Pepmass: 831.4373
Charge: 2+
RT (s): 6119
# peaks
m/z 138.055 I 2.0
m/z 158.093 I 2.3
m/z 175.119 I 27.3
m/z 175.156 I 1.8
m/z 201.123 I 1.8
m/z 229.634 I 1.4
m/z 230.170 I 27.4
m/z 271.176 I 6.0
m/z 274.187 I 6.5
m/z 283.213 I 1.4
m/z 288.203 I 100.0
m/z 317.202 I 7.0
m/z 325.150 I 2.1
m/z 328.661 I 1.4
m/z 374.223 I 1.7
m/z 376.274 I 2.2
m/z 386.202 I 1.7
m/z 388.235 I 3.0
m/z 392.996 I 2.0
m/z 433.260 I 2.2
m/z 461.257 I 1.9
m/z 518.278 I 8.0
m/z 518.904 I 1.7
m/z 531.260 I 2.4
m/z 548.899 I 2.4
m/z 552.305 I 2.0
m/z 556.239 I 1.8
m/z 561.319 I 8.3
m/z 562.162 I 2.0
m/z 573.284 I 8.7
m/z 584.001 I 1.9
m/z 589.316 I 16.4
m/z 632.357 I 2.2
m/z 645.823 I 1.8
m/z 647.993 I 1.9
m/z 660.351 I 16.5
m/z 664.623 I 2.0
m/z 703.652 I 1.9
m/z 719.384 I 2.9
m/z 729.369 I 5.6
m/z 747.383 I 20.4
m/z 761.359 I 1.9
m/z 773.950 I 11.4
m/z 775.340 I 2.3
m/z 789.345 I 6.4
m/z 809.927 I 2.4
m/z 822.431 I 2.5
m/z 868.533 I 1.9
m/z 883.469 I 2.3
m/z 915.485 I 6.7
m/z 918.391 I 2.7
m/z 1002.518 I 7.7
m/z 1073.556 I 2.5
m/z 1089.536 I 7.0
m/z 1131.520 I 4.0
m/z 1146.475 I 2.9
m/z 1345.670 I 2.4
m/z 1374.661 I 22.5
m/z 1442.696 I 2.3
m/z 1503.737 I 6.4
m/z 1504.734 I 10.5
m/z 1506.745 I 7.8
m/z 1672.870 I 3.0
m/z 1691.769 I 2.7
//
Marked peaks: 158.093 [y1-17], 175.119 [y1], 230.170 [cleaved tag], 271.176 [y2-17], 288.203 [y2], 317.202 [b1], 374.223 [b2], 386.202 [y3-17], 433.260 [a3], 461.257 [b3], 518.278 [b4], 561.319 [a5], 589.316 [b5], 632.357 [a6], 660.351 [b6], 719.384 [a7], 729.369 [b7-18], 747.383 [b7], 822.431 [precursor-18(2+)], 915.485 [y9], 1073.556 [y11], 1089.536 [b11], 1345.670 [y15], 1374.661 [b14]
Candidates: {"[+229.1629]-SGSGAASPTGSAVDIR": 0.99}
PTMs: a TMT 6/10/11-plex tag on the N-terminus
Elemental formula: C65[13C]4H117N20[15N]O26
Backbone bonds with an ion: 10 of 15
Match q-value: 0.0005
Peptide ends: one end was not made by the enzyme
Order taken from the database: P8-S11, A12-D14

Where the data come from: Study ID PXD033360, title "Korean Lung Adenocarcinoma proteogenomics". Sample from Homo sapiens. Experimental condition: material: lung tissue; clinical group: never-smoker lung adenocarcinoma without EGFR or ALK alteration; extract: tryptic peptides, high-pH reversed-phase fraction, global proteome; fraction: 21. The digesting enzyme was trypsin. Peptides were fragmented with HCD and the spectra were recorded on Q Exactive.